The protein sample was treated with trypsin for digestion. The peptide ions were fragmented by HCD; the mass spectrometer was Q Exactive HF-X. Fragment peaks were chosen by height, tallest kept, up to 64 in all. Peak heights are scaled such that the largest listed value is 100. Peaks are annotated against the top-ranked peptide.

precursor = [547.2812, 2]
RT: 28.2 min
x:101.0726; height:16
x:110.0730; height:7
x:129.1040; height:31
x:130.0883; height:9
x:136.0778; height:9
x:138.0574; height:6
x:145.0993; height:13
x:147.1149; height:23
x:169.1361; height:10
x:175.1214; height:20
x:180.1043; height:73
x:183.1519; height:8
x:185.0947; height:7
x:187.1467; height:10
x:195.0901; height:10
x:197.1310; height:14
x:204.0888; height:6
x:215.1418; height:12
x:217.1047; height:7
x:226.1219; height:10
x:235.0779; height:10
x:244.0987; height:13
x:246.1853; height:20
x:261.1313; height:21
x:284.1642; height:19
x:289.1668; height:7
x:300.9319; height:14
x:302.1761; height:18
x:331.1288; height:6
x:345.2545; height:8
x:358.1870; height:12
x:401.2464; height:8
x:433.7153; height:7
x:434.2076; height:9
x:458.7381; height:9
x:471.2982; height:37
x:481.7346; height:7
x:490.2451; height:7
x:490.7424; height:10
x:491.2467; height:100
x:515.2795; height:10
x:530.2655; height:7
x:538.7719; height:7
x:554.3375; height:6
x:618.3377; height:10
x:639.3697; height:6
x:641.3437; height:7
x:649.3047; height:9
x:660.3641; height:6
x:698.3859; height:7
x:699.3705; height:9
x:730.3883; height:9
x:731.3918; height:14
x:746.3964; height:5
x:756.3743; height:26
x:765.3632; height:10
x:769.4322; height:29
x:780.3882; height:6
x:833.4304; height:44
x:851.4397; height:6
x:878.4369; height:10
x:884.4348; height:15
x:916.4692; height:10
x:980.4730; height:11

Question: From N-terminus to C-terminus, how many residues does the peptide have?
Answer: 9 residues in total.

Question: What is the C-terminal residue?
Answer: K, that is, lysine.

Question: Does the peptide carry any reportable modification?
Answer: Yes. Modification list: oxidation on M2 and oxidation on M5.

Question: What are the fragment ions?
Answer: 147.1149: y(1) +K; 471.2982: y(4) +PNL; 618.3377: y(5) +M(+15.99); 746.3964: y(6) +Q; 833.4304: y(7) +S; 980.4730: y(8) +M(+15.99); 490.7424: y(8)^2; 261.1313: b(2) +IM(+15.99); 129.1040: y(1)-H2O; 130.0883: y(1)-NH3; 554.3375: y(5)-CH4SO; 769.4322: y(7)-CH4SO; 916.4692: y(8)-CH4SO; 458.7381: y(8)-CH4SO^2; 481.7346: y(8)-H2O^2; 197.1310: b(2)-CH4SO; 284.1642: b(3)-CH4SO; 515.2795: prec-CH4SO^2; 538.7719: prec-NH3^2; 101.0726: imm. Q

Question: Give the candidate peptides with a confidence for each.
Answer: {"IM(+15.99)SQM(+15.99)PNLK": 0.99}

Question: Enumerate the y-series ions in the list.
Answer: y1, y4, y5, y6, y7 and y8.

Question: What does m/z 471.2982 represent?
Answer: The ion y(4) accounts for m/z 471.2982: the last 4 residues (PNLK), charge 1+.

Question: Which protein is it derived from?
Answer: Phosphoglycerate dehydrogenase (C122C_0947, A0A9Q3SYZ3, Leuconostoc gasicomitatum), residues 56 to 64.

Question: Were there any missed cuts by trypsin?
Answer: No missed cleavages.